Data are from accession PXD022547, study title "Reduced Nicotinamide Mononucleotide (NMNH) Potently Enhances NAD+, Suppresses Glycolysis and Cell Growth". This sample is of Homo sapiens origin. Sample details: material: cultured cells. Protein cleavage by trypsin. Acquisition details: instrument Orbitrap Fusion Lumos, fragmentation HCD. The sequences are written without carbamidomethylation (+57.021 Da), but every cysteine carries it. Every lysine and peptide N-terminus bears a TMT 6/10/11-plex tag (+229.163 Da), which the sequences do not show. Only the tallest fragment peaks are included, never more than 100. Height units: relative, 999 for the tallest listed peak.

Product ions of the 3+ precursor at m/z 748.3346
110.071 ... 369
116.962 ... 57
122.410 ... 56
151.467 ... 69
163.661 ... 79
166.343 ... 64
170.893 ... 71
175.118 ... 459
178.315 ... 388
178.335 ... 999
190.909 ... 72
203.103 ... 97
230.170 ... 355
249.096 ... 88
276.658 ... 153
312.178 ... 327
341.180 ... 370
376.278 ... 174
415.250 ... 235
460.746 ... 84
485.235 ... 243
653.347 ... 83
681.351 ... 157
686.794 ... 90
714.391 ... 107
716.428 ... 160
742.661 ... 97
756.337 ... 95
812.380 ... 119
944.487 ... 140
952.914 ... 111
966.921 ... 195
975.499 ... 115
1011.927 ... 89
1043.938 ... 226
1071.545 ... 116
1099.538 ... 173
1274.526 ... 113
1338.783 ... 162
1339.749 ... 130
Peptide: GQHEMSEMDGRWEEHR
How sure: 99%
Theoretical neutral mass: 2241.9847 Da
Error: -1.2 ppm
From protein: Desmoglein-2 (DSG2, Q14126)
Residues: 707-722
Stretches of unproven order: G1-Q2, M5-D9, G10-R11, W12-E14
Fragment assignments:
ion	m/z
immonium H	110.071
y1	175.118
cleaved tag	230.170
b3^2	276.658
y2	312.178
b4^2	341.180
b2	415.250
y7^2	485.235
b4	681.351
precursor-NH3^3	742.661
y5	756.337
b9	1274.526